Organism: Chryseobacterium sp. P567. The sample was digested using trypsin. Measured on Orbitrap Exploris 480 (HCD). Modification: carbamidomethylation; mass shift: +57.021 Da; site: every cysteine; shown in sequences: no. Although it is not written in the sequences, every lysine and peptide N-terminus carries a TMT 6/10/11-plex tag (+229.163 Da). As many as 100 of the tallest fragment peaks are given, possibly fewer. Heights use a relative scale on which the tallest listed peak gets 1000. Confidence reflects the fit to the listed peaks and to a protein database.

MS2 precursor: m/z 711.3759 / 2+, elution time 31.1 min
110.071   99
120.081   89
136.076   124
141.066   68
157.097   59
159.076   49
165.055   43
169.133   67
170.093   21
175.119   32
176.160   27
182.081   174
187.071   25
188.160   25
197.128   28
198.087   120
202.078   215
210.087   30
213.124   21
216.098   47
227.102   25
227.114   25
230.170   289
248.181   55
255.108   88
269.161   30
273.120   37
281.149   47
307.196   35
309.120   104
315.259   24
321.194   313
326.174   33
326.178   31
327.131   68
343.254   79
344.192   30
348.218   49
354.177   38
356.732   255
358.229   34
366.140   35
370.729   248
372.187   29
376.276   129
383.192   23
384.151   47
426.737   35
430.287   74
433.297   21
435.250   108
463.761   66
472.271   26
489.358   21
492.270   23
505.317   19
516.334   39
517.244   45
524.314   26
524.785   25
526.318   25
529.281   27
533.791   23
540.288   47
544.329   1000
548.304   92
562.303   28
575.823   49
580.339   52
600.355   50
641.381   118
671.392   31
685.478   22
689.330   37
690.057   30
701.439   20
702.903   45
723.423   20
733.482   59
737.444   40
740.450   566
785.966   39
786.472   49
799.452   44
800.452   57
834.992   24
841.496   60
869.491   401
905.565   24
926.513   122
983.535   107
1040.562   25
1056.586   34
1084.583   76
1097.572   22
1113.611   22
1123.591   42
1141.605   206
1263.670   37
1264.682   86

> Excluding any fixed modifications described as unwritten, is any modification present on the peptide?
Modifications to report: none.

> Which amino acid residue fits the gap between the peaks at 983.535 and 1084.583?
Observed 101.048, residue mass 101.048, matched to threonine (T).

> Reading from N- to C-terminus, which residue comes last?
The residue is tyrosine (Y).

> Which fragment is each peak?
| m/z | ion |
|---|---|
| 136.076 | immonium Y |
| 141.066 | int. GT-H2O |
| 157.097 | int. GV |
| 159.076 | int. GT |
| 169.133 | int. PV-CO |
| 182.081 | y1 |
| 187.071 | int. EG |
| 197.128 | int. PV |
| 198.087 | int. GGT-H2O |
| 216.098 | int. GGT |
| 230.170 | tag ion |
| 273.120 | int. GGTG |
| 281.149 | y2 |
| 315.259 | a1 |
| 343.254 | b1 |
| 383.192 | int. PVEG |
| 430.287 | b2 |
| 516.334 | a3 |
| 526.318 | b3-H2O |
| 544.329 | b3 |
| 641.381 | b4 |
| 723.423 | b5-NH3 |
| 740.450 | b5 |
| 841.496 | a6 |
| 869.491 | b6 |
| 926.513 | b7 |
| 983.535 | b8 |
| 1056.586 | a9 |
| 1084.583 | b9 |
| 1113.611 | a10 |
| 1123.591 | b10-H2O |
| 1141.605 | b10 |

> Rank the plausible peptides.
* LSNPVEGGTGVY | very strong, 99%

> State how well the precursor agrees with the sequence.
Referenced to the computed m/z of 711.3773, the error is -2.0 ppm.